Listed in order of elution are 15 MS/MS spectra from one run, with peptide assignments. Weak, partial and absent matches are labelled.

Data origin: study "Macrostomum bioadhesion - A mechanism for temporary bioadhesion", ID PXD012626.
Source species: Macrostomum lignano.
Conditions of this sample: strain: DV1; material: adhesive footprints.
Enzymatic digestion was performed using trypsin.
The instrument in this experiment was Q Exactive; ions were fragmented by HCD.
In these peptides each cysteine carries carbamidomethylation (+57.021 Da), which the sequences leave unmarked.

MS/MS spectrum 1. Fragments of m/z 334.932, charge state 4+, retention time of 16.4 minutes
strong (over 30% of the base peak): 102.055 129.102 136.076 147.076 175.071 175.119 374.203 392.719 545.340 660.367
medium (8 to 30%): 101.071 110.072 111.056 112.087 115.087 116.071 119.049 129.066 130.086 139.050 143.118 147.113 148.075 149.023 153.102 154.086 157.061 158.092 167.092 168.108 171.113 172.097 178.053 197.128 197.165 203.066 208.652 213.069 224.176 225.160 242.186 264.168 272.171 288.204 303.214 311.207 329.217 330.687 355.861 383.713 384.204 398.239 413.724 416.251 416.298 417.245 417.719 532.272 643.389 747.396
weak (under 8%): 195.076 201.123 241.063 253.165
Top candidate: KLSSSSSDELRK
ID confidence: 99%
Calculated mass: 1335.6994 Da; Residues the ladder does not order: K1-L2
Marked peaks:
y1+	147.113
y2+	303.214
y3+	416.298
y3++	208.652
y4+	545.340
y5+	660.367
y5++	330.687
y6+	747.396
y6++	374.203
y7++	417.719
b2+	242.186
b3+	329.217
b4+	416.251
y1-H2O+	129.102
y1-NH3+	130.086
y4-H2O++	264.168
b2-H2O+	224.176
b2-NH3+	225.160
b3-H2O+	311.207
b4-H2O+	398.239
imm E	102.055
imm R-NH3	112.087

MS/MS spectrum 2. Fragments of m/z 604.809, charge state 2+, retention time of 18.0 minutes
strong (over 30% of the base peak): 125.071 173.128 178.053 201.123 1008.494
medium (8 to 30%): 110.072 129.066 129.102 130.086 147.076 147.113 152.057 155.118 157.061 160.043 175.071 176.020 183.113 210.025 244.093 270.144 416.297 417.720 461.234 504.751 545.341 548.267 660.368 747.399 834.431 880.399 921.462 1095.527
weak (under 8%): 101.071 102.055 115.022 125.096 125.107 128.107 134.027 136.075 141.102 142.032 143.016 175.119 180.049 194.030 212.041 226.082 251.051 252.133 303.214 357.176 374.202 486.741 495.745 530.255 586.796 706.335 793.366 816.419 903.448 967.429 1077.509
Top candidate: LSSSSSDELRK
ID confidence: 99%
Calculated mass: 1207.6044 Da; Residues the ladder does not order: none
Marked peaks:
y1+	147.113
y2+	303.214
y3+	416.297
y4+	545.341
y5+	660.368
y6+	747.399
y6++	374.202
y7+	834.431
y7++	417.720
y8+	921.462
y8++	461.234
y9+	1008.494
y9++	504.751
y10+	1095.527
y10++	548.267
b2+	201.123
y1-H2O+	129.102
y1-NH3+	130.086
y7-H2O+	816.419
y8-H2O+	903.448
y9-H2O++	495.745
y10-H2O+	1077.509
b2-H2O+	183.113
b3-H2O+	270.144
b4-H2O+	357.176
a2+	173.128
internal SS-CO	147.076
internal SS-H2O	157.061
internal SS	175.071
imm E	102.055

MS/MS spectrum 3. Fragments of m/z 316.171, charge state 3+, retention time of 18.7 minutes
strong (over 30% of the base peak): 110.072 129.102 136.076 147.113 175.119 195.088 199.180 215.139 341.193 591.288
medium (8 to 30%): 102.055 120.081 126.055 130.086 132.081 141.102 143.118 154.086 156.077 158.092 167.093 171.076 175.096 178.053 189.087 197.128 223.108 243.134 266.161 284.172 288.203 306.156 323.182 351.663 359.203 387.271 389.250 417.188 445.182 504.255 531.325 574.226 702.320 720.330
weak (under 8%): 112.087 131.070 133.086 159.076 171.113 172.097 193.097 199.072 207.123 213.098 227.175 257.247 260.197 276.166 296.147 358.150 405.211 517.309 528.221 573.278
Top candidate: IIESYGHK
ID confidence: 99%
Calculated mass: 945.4920 Da; Residues the ladder does not order: none
Marked peaks:
y1+	147.113
y2+	284.172
y3+	341.193
y4+	504.255
y5+	591.288
y5++	296.147
y6+	720.330
b2+	227.175
y1-H2O+	129.102
y1-NH3+	130.086
y2-H2O+	266.161
y3-H2O+	323.182
y5-H2O+	573.278
y6-H2O+	702.320
y6-H2O++	351.663
a2+	199.180
internal YGH	358.150
internal SYGH	445.182
imm E	102.055
imm H	110.072
imm Y	136.076

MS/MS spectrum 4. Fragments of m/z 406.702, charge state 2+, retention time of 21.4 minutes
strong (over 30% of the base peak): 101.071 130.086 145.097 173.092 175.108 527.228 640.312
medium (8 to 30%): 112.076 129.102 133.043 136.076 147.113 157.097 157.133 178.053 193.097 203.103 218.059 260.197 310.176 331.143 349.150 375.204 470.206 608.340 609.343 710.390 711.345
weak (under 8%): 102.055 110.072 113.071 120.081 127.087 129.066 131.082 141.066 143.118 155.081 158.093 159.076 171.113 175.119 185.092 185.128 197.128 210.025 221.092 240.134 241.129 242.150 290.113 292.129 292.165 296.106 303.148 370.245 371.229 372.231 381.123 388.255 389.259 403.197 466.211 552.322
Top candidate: TAIGCYK
ID confidence: 99%
Calculated mass: 811.3898 Da; Residues the ladder does not order: none
Marked peaks:
y1+	147.113
y2+	310.176
y3+	470.206
y4+	527.228
y5+	640.312
y6+	711.345
b2+	173.092
y1-H2O+	129.102
y1-NH3+	130.086
y2-H2O+	292.165
b2-H2O+	155.081
a2+	145.097
internal IG-CO	143.118
internal AI-CO	157.133
internal IG	171.113
internal AI	185.128
internal GC	218.059
internal AIG	242.150
internal IGC	331.143
internal GCY	381.123
imm C(cam)	133.043
imm Y	136.076

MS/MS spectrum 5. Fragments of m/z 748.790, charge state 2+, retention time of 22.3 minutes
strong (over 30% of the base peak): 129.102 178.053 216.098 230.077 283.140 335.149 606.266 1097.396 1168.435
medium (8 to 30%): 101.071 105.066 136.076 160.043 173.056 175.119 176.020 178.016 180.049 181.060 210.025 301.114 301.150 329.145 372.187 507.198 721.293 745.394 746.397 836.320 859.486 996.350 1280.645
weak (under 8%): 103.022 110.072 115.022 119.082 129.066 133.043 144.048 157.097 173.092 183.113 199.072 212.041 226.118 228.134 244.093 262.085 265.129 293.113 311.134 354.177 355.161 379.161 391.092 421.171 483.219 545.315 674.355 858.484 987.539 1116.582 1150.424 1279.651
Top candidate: GDGVATCDDVGDCR
ID confidence: 99%
Calculated mass: 1495.5668 Da; Residues the ladder does not order: G1-D2, G11-D12
Marked peaks:
y1+	175.119
y2+	335.149
y4+	507.198
y5+	606.266
y6+	721.293
y7+	836.320
y8+	996.350
y9+	1097.396
y10+	1168.435
b2+	173.056
b3+	230.077
b4+	329.145
y10-H2O+	1150.424
b4-H2O+	311.134
b6-H2O+	483.219
a4+	301.150
internal GVA	228.134
internal CDD	391.092
imm C(cam)	133.043
Another precursor seems to contribute: SQYEQLAEQNRK (2+), giving b2+ 216.098, b3+ 379.161, y4+ 545.315, y5+ 674.355, y6+ 745.394, y7+ 858.484

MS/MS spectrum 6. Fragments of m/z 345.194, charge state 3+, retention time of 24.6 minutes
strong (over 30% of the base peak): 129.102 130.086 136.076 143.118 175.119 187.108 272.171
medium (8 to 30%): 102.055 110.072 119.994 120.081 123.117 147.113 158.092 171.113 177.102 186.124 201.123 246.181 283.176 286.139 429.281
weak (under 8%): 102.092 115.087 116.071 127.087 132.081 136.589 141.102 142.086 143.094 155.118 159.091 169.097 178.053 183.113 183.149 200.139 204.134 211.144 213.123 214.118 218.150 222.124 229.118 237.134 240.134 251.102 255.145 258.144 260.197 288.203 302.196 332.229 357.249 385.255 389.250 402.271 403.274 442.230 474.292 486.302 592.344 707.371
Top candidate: VKEYELPR
ID confidence: 70%
Competing matches: none of these 30%
Marked peaks:
y1+	175.119
y2+	272.171
y2++	136.589
y3+	385.255
y1-NH3+	158.092
y2-NH3+	255.145
b2-NH3+	211.144
imm E	102.055
imm Y	136.076

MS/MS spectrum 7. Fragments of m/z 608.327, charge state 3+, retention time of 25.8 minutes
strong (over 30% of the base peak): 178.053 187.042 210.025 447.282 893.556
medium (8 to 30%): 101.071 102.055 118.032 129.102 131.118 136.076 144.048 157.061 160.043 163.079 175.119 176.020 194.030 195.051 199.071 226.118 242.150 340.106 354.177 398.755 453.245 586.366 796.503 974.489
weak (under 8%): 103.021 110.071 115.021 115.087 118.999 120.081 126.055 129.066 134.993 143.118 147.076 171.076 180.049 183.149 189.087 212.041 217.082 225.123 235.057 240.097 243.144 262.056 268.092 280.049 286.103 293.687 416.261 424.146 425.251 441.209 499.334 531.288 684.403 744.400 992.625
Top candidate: ESSSSPQQVPPISPVKR
ID confidence: 90%
Calculated mass: 1821.9585 Da; Residues the ladder does not order: E1-S2, S3-Q8, P11-I12, P14-K16
Marked peaks:
y1+	175.119
y4+	499.334
y5+	586.366
y5++	293.687
y7+	796.503
y7++	398.755
y8+	893.556
y8++	447.282
y9+	992.625
b2+	217.082
b2-H2O+	199.071
b3-H2O+	286.103
a1+	102.055
a2+	189.087
internal PQQ	354.177
internal SPQQ	441.209
internal PQQV	453.245
imm Q	101.071

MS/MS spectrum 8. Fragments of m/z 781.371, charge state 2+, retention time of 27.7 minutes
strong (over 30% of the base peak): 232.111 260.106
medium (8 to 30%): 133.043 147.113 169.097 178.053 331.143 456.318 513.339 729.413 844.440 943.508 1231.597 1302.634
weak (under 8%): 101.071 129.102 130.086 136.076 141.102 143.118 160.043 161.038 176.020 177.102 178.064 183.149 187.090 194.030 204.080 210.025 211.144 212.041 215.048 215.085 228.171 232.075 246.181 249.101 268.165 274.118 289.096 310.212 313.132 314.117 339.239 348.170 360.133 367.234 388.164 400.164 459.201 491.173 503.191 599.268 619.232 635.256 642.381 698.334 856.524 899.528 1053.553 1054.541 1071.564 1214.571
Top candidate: CVACQVDSEGPIVK
ID confidence: 99%
Calculated mass: 1560.7276 Da; Residues the ladder does not order: C1-V2, P11-I12
Marked peaks:
y1+	147.113
y2+	246.181
y4+	456.318
y5+	513.339
y6+	642.381
y7+	729.413
y8+	844.440
y9+	943.508
y10+	1071.564
y11+	1231.597
y12+	1302.634
b2+	260.106
b3+	331.143
b4+	491.173
b5+	619.232
y1-H2O+	129.102
y1-NH3+	130.086
y2-H2O+	228.171
y10-H2O+	1053.553
y10-NH3+	1054.541
y11-NH3+	1214.571
b3-H2O+	313.132
a1+	133.043
a2+	232.111
internal PI-CO	183.149
internal AC-CO	204.080
internal PI	211.144
internal AC	232.075
internal GPI	268.165
internal CQ	289.096
internal PIV	310.212
internal ACQ	360.133
internal GPIV	367.234
internal CQV	388.164
internal VACQ	459.201
internal CQVD	503.191
imm Q	101.071

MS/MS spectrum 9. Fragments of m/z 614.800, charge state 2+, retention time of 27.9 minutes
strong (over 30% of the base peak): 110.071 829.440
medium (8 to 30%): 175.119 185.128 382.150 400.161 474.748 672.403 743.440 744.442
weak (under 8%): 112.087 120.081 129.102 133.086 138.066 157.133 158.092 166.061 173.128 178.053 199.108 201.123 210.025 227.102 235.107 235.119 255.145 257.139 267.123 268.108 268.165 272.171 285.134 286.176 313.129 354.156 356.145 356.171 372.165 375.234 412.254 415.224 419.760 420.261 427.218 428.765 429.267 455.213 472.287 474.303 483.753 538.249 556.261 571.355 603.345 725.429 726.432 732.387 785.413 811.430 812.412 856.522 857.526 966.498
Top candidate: DFHPEEVTVR
ID confidence: 99%
Calculated mass: 1227.5884 Da; Residues the ladder does not order: D1-F2, T8-V9
Marked peaks:
y1+	175.119
y3+	375.234
y4+	474.303
y5+	603.345
y6+	732.387
y7+	829.440
y7++	415.224
y8+	966.498
y8++	483.753
b3+	400.161
y1-NH3+	158.092
y7-H2O+	811.430
y7-NH3+	812.412
y8-H2O++	474.748
b3-H2O+	382.150
a2+	235.107
a3+	372.165
internal VT-CO	173.128
internal PE-CO	199.108
internal VT	201.123
internal PE	227.102
internal HP	235.119
internal FH-CO	257.139
internal FH	285.134
internal PEE	356.145
internal PEEV	455.213
internal PEEVT	556.261
imm H	110.071
imm R-NH3	112.087
imm F	120.081

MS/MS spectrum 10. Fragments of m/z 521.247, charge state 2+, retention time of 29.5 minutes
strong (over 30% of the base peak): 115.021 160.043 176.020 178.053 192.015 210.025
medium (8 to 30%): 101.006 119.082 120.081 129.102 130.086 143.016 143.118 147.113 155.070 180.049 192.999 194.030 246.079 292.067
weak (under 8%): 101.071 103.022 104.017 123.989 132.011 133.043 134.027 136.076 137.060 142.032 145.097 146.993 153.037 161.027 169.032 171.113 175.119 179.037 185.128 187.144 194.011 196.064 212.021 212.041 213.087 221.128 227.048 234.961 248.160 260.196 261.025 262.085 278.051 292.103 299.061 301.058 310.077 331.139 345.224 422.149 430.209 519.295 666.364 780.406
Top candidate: TCNFCVIK
ID confidence: 90%
Calculated mass: 1040.4783 Da; Residues the ladder does not order: T1-C2, C5-V6
Marked peaks:
y1+	147.113
y2+	260.196
y4+	519.295
y5+	666.364
y6+	780.406
b2+	262.085
y1-H2O+	129.102
y1-NH3+	130.086
imm F	120.081
imm C(cam)	133.043

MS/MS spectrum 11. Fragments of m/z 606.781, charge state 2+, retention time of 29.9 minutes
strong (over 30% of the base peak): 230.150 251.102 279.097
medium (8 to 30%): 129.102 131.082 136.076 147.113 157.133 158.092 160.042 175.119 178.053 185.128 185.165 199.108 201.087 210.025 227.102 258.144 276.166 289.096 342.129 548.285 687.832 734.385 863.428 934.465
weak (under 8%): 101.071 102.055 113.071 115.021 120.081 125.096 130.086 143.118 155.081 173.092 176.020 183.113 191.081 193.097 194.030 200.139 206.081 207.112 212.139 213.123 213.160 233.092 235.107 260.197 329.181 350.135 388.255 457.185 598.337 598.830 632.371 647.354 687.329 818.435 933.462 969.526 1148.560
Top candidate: DYAESVCGAIK
ID confidence: 99%
Calculated mass: 1211.5492 Da; Residues the ladder does not order: D1-Y2, G8-A9
Marked peaks:
y1+	147.113
y2+	260.197
y4+	388.255
y5+	548.285
y6+	647.354
y7+	734.385
y8+	863.428
y9+	934.465
b2+	279.097
b3+	350.135
y1-H2O+	129.102
y1-NH3+	130.086
a2+	251.102
internal CGA	289.096
imm E	102.055
imm Y	136.076

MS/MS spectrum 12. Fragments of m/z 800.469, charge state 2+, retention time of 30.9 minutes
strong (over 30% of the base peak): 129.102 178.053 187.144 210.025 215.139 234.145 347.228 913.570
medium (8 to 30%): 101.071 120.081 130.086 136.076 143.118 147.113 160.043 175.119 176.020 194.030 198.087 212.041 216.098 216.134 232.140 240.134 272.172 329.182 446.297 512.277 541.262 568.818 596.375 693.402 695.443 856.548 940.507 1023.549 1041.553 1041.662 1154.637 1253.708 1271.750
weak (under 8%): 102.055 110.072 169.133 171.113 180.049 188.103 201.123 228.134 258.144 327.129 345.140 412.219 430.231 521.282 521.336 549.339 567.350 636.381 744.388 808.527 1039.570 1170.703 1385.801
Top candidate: TINTEKGPVTIVISK
ID confidence: 99%
Calculated mass: 1598.9243 Da; Residues the ladder does not order: T1-I2, P8-V9
Marked peaks:
y1+	147.113
y2+	234.145
y3+	347.228
y4+	446.297
y8+	856.548
y9+	913.570
y10+	1041.662
y10++	521.336
y11+	1170.703
y12+	1271.750
y12++	636.381
y13+	1385.801
y13++	693.402
b2+	215.139
b3+	329.182
b4+	430.231
b7+	744.388
b9+	940.507
b10+	1041.553
b10++	521.282
b11+	1154.637
b12+	1253.708
y1-H2O+	129.102
y1-NH3+	130.086
y2-H2O+	216.134
b4-H2O+	412.219
b5-H2O+	541.262
b10-H2O+	1023.549
b10-H2O++	512.277
b11-H2O++	568.818
a2+	187.144
internal NT-CO	188.103
internal NT-H2O	198.087
internal VT	201.123
internal NT	216.098
internal IN	228.134
internal EK-H2O	240.134
internal EK	258.144
internal NTE-H2O	327.129
internal NTE	345.140
imm E	102.055

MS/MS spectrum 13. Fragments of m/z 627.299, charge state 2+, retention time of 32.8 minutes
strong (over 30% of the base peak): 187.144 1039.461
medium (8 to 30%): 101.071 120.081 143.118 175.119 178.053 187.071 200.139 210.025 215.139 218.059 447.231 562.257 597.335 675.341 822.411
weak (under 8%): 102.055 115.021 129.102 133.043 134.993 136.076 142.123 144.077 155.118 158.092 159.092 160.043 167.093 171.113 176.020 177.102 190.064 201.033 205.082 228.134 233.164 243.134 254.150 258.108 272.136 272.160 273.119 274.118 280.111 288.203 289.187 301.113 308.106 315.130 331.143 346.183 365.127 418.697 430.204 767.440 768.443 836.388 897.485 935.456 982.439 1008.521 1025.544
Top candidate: TLGCFIDTGNR
ID confidence: 99%
Calculated mass: 1252.5870 Da; Residues the ladder does not order: T1-L2, G9-N10
Marked peaks:
y1+	175.119
y3+	346.183
y4+	447.231
y5+	562.257
y6+	675.341
y7+	822.411
y8+	982.439
y9+	1039.461
b2+	215.139
b3+	272.160
y1-NH3+	158.092
y2-NH3+	272.136
y4-NH3+	430.204
y5-NH3++	273.119
b3-H2O+	254.150
a2+	187.144
internal LG-CO	143.118
internal LG	171.113
internal GC-CO	190.064
internal GC	218.059
internal CF-CO	280.111
internal CF	308.106
internal LGC	331.143
internal GCF	365.127
imm F	120.081
imm C(cam)	133.043

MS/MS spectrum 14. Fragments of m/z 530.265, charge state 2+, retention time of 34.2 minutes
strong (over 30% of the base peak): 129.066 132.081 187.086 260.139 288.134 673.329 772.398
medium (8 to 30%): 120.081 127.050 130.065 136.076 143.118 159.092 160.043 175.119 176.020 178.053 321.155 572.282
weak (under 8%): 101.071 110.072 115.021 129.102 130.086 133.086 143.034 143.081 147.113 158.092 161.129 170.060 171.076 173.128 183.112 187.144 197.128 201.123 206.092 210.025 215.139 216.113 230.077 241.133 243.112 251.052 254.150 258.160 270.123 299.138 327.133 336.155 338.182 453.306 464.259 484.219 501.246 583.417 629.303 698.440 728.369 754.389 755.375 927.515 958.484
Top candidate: TWVTAYYR
ID confidence: 99%
Calculated mass: 1058.5185 Da; Residues the ladder does not order: none
Marked peaks:
y1+	175.119
y2+	338.182
y3+	501.246
y4+	572.282
y5+	673.329
y6+	772.398
y7+	958.484
b2+	288.134
y1-NH3+	158.092
y2-NH3+	321.155
y3-NH3+	484.219
y6-H2O+	754.389
y6-NH3+	755.375
b2-H2O+	270.123
a2+	260.139
internal VT-CO	173.128
internal VT-H2O	183.112
internal VT	201.123
internal YY-CO	299.138
internal YY	327.133
internal TAY	336.155
imm Y	136.076
imm W	159.092

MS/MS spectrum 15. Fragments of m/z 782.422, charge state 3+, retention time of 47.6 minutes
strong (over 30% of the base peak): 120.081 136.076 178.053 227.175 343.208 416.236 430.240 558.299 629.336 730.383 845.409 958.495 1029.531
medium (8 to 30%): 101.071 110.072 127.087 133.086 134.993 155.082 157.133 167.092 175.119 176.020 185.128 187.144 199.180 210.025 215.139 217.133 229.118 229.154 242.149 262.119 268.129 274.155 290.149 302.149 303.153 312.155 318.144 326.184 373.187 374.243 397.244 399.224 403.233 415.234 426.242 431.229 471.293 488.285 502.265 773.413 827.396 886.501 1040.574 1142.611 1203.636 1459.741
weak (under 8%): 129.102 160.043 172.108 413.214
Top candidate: LLFNPSTLPGYLAIDTAQSPAR
ID confidence: 99%
Calculated mass: 2344.2427 Da; Residues the ladder does not order: P5-T7, P9-G10, P20-A21
Marked peaks:
y1+	175.119
y3+	343.208
y3++	172.108
y4+	430.240
y5+	558.299
y6+	629.336
y7+	730.383
y8+	845.409
y9+	958.495
y10+	1029.531
y11+	1142.611
y14+	1459.741
b2+	227.175
b3+	374.243
b4+	488.285
b7+	773.413
b8+	886.501
b10+	1040.574
b11+	1203.636
y3-NH3+	326.184
y4-NH3+	413.214
y8-H2O+	827.396
a2+	199.180
internal PG-CO	127.087
internal PG	155.082
internal LA-CO	157.133
internal LA	185.128
internal TL-CO	187.144
internal TL	215.139
internal ID	229.118
internal FN	262.119
internal PGY	318.144
internal PSTL	399.224
internal LPGY	431.229
internal PGYLA	502.265
imm Q	101.071
imm F	120.081
imm Y	136.076